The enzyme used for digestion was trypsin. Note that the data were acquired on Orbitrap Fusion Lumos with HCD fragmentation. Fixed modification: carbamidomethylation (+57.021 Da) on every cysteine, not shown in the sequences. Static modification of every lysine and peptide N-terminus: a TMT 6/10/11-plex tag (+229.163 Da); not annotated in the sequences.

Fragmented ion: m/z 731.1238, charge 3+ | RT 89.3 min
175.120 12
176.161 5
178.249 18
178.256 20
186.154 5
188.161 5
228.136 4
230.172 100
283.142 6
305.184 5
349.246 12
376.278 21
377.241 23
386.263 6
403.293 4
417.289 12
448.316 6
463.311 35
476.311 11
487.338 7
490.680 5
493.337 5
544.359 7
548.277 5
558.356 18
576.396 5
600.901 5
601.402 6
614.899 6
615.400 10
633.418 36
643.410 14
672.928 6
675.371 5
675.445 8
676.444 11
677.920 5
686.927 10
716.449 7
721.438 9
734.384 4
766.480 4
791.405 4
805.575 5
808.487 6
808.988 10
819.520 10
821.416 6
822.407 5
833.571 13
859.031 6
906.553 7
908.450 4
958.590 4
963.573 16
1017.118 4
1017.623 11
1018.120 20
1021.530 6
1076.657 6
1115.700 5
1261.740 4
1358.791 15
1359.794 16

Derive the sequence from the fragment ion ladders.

The precursor at m/z 731.1238 with charge 3+ has a neutral mass of 2190.350 Da.

y ladder, read from the C-terminal end, beginning with water plus a proton (19.018):
y1 376.278: +357.260 = K(+229.16)
y2 463.311: +87.033 = S
y3 576.396: +113.085 = L/I
y4 633.418: +57.022 = G
y6 819.520: +186.102 = a mass that would fit S + V
y7 906.553: +87.033 = S
y8 963.573: +57.020 = G
y9 1076.657: +113.084 = L/I
y11 1261.740: +185.083 = a mass that would fit A + N, or G + Q
y12 1358.791: +97.051 = P
Last y ion to whole peptide (MH+): 832.57 = an unresolved gap

b series, N-terminal residue first, counted from a proton (1.007):
b1 377.241: +376.234 = F with the terminal +229.16
b2 476.311: +99.070 = V
b3 833.571: +357.260 = K(+229.16)
b? 1115.700: +282.129 = an unresolved gap

What the steps support is FVKP{185.083}LGS{186.102}GLSK; they leave the rest open. Read L as L or I.

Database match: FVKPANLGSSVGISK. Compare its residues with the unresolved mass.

185.083: AN, 185.080 by calculation
186.102: SV, 186.100 by calculation
Calculated mass 2190.334 Da; observed 2190.350 Da.

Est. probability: 0.99
Ion assignments:
- 230.172: intact tag
- 633.418: y4
- 463.311: y2
- 377.241: b1
- 376.278: y1
- 558.356: b6++
- 963.573: y8
- 1359.794: y12 iso1
- 1358.791: y12
- 643.410: b8++
- 833.571: b3
- 417.289: b3++
- 349.246: a1
- 476.311: b2
- 808.988: b12++ iso1
- 819.520: y6
- 686.927: b9++
- 721.438: b10-H2O++
- 906.553: y7
- 808.487: b12++
- 283.142: internal-PAN
- 614.899: b7++
- 1076.657: y9
- 448.316: a2
- 805.575: a3
- 576.396: y3
- 1115.700: b6
- 677.920: b9-H2O++
- 228.136: internal-NL
- 1261.740: y11